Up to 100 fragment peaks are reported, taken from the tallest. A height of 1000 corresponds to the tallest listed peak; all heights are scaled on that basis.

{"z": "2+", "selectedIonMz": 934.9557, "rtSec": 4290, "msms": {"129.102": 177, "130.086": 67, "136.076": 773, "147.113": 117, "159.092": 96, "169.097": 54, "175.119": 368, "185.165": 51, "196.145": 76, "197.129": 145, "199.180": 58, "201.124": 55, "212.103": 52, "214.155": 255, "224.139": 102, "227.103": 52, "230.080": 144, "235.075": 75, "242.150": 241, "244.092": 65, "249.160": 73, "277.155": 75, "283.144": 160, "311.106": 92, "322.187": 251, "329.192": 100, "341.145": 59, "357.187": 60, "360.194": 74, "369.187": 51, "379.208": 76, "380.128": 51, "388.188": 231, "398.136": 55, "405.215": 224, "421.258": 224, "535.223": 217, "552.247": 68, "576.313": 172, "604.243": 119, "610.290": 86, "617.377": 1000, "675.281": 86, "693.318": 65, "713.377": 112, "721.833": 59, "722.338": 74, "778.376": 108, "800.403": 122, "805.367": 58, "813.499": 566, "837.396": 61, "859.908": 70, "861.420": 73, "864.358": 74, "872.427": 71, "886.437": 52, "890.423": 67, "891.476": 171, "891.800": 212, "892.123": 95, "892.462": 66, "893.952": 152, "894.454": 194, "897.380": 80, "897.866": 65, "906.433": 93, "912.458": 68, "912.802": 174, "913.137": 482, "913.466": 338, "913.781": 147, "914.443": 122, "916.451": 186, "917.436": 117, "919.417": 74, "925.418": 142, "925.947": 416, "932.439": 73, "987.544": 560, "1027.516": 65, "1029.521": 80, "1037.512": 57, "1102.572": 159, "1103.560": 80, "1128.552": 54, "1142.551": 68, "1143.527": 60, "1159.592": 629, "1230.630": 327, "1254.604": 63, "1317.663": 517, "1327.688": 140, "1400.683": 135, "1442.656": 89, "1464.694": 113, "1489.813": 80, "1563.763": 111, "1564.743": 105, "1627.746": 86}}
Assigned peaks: 617.377 = y5; 136.076 = imm Y; 1159.592 = y10; 813.499 = y7; 987.544 = y8; 1317.663 = y12; 925.947 = parent-18^2; 175.119 = y1; 1230.630 = y11; 214.155 = a2; 322.187 = y2; 242.150 = b2; 388.188 = b3-17; 421.258 = y3; 405.215 = b3; 535.223 = b4-17; 1102.572 = y9; 197.129 = internal-PV; 1464.694 = y13; 1563.763 = y14-64; 224.139 = b2-18; 311.106 = internal-YM[+15.9949]; 235.075 = internal-M[+15.9949]S; 277.155 = internal-LY; 864.358 = b8-18; 249.160 = internal-LY-28; 552.247 = b4; 244.092 = internal-AGD; 398.136 = internal-YM[+15.9949]S; 380.128 = internal-YM[+15.9949]S-18
Sequence: QLYM[+15.9949]SAGDC[+71.0371]PVPVVFR
Estimated confidence: 90%
Modifications: oxidation on M4 and propionamide on C9; Theoretical neutral mass: 1867.8961 Da; Mass error: +0.4 ppm; Intensity explained: 53%; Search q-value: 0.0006; Protein: Pyruvate dehydrogenase E1 component subunit beta (PDH, D8LIJ4); Position in protein: 132-147; Precursor neutral mass: 1867.897 Da; Residues the ladder does not order: Q1-L2, P10-V11, P12-V13

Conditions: Source organism: Ectocarpus siliculosus. Sample conditions: strain: Ec32; material: histones from isolated nuclei; extract: acid-extracted histones, SDS-PAGE gel band, protease digest. Digestion protease: trypsin. Measured on Q Exactive HF-X (HCD).